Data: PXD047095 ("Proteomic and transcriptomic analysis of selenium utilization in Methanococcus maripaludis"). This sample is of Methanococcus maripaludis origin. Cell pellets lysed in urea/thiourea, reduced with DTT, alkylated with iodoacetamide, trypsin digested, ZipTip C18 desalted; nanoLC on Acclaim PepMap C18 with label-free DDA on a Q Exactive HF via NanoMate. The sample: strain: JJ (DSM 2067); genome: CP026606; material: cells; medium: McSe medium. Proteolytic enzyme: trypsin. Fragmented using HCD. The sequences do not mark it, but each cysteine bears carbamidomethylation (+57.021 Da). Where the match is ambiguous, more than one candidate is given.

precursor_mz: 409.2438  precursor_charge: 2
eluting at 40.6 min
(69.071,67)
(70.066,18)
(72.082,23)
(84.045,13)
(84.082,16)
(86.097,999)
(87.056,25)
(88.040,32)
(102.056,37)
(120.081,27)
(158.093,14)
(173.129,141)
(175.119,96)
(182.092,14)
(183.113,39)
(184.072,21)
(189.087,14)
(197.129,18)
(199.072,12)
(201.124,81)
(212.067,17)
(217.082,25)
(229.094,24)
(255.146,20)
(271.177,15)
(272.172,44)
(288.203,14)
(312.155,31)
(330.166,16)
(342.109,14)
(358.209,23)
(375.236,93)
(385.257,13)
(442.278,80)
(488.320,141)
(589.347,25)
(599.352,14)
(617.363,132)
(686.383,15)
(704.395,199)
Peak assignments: 86.097 is imm(L/I); 704.395 is y6; 173.129 is a2; 488.320 is y4; 617.363 is y5; 175.119 is y1; 375.236 is y3; 201.124 is b2; 183.113 is b2-H2O; 102.056 is imm(E); 312.155 is b3-H2O; 217.082 is internal SE; 358.209 is y3-NH3; 330.166 is b3; 686.383 is y6-H2O; 271.177 is y2-NH3; 189.087 is internal SE-CO; 158.093 is y1-NH3; 599.352 is y5-H2O; 288.203 is y2; 84.045 is imm(E-H2O); 199.072 is internal SE-H2O
Call: ISEISLR
Estimated probability: 0.99
Chemical formula: C35H64N10O12
Monoisotopic mass: 816.4705 Da
Share of listed intensity explained: 81%
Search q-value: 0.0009
Source protein: Small ribosomal subunit protein eS1 (rps3ae, Q6LZG0)
Order taken from the database: none